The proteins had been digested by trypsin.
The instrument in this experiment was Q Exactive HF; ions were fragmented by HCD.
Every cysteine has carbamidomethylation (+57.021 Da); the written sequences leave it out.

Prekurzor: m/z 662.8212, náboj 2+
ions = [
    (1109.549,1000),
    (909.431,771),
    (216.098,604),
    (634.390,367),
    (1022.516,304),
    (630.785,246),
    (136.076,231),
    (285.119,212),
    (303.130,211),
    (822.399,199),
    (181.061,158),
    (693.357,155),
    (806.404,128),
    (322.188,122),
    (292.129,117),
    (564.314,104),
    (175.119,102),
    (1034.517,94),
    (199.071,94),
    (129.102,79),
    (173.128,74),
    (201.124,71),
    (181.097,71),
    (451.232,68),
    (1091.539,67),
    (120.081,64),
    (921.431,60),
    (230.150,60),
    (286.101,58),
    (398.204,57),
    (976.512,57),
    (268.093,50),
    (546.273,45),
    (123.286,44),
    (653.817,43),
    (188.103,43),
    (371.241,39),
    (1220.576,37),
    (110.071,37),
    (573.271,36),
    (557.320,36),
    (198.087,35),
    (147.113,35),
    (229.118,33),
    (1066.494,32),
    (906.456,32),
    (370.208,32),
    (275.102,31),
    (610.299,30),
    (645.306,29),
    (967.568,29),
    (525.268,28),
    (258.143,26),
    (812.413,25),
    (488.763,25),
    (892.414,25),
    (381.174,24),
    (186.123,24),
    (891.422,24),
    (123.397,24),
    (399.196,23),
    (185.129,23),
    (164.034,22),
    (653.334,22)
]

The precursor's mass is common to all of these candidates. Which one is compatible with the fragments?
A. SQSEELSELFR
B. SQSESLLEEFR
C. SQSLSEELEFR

Choose C, SQSLSEELEFR.

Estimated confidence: high
Peak annotations:
| m/z | ion |
|---|---|
| 120.081 | F immonium |
| 173.128 | internal-SL-CO |
| 175.119 | y1 |
| 188.103 | a2 |
| 198.087 | b2-H2O |
| 199.071 | b2-NH3 |
| 201.124 | internal-SL |
| 216.098 | b2 |
| 285.119 | b3-H2O |
| 286.101 | b3-NH3 |
| 303.130 | b3 |
| 322.188 | y2 |
| 398.204 | b4-H2O |
| 451.232 | y3 |
| 546.273 | y9-H2O++ |
| 564.314 | y4 |
| 610.299 | y10-H2O++ |
| 653.817 | precursor-H2O++ |
| 693.357 | y5 |
| 822.399 | y6 |
| 891.422 | y7-H2O |
| 892.414 | y7-NH3 |
| 909.431 | y7 |
| 1022.516 | y8 |
| 1091.539 | y9-H2O |
| 1109.549 | y9 |
| 1220.576 | y10-NH3 |